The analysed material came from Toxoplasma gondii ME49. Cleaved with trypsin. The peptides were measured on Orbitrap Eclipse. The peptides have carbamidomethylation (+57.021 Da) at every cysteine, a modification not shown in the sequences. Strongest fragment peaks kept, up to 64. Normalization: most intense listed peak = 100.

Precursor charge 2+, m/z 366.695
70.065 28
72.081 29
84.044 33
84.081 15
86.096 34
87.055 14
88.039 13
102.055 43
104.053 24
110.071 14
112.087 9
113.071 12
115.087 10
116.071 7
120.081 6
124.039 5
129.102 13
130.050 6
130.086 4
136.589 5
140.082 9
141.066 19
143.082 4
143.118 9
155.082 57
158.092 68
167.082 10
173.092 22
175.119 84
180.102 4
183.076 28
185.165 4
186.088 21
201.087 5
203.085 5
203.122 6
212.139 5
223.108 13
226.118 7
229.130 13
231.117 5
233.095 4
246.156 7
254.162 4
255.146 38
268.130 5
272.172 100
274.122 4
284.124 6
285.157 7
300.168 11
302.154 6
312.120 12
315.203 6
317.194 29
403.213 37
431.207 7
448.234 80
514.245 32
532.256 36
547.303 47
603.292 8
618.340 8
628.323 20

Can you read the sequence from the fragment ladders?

A precursor at m/z 366.695 with charge 2+ means a neutral mass of 731.375 Da.

The y ions, taken from the C-terminus, build up from water plus a proton (19.018):
y1 175.119: +156.101 = R
y2 246.156: +71.037 = A
y3 317.194: +71.038 = A
y4 448.234: +131.040 = M
y5 547.303: +99.069 = V
y6 618.340: +71.037 = A
Last y -> MH+ (whole peptide): 114.04 = N

b series, N-terminal end first, starting from the mass of a proton (1.007):
b2 186.088: +185.081 = tentatively A + N, or G + Q, order unknown
b3 285.157: +99.069 = V

The matching sequence is NAVMAAR, which has a calculated mass of 731.375 Da.

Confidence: near certain
Fragment ions:
y1	175.119
y4	448.234
a2	158.092
y5	547.303
immonium V	72.081
y3	317.194
immonium M	104.053
b2	186.088
a1	87.055
y2-NH3	229.130
y3-NH3	300.168
immonium R-NH3	112.087
y6	618.340
y2	246.156
b3	285.157
y4-NH3	431.207
internal-AVM	302.154
b3-NH3	268.130
internal-MAA	274.122